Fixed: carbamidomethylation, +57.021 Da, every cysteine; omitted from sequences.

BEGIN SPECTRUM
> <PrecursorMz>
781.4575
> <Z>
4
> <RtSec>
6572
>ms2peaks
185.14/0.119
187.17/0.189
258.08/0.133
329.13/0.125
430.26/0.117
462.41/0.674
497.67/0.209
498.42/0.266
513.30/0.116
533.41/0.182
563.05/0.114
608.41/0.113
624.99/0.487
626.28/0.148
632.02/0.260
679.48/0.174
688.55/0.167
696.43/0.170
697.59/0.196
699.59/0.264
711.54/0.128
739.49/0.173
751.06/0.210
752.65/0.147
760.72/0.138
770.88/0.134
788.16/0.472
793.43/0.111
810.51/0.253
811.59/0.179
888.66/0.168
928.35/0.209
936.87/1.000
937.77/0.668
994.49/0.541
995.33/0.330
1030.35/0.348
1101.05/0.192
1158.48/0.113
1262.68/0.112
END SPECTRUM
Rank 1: TLAQVIAIIAAADPSIAQIAQNHLGIVAAIR
P(correct): 0.90
Elemental formula: C140H240N40O40; Theoretical neutral mass: 3121.7976 Da; Error: +1.1 ppm; Backbone bonds with an ion: 12 of 30; Observed mass: 3121.801 Da; Residues whose order the peaks leave open: T1-V5, A12-D13, P14-I16, A20-L24, G25-V27, A28-R31
Ions assigned: a2+ 187.17; y4+ 430.26; b9++ 462.41; b5+ 513.30; b11++ 533.41; b6-H2O+ 608.41; y18+++ 624.99; b6+ 626.28; y12++ 632.02; b7-H2O+ 679.48; y13++ 688.55; b7+ 697.59; y7+ 699.59; y14++ 752.65; y15++ 788.16; b8-NH3+ 793.43; b8+ or b17++ 810.51; y18++ 936.87; y19++ or b10+ 994.49; y22++ 1101.05; y12+ 1262.68

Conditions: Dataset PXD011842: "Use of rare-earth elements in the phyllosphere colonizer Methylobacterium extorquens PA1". Source species: Methylorubrum extorquens PA1. Conditions of this sample: strain: PA1; material: bacterial cells; setting: in planta (Arabidopsis thaliana phyllosphere). For digestion, trypsin was used. The spectra come from Orbitrap Fusion, and fragmentation was by HCD. Fragment m/z values are accurate only to about 0.5.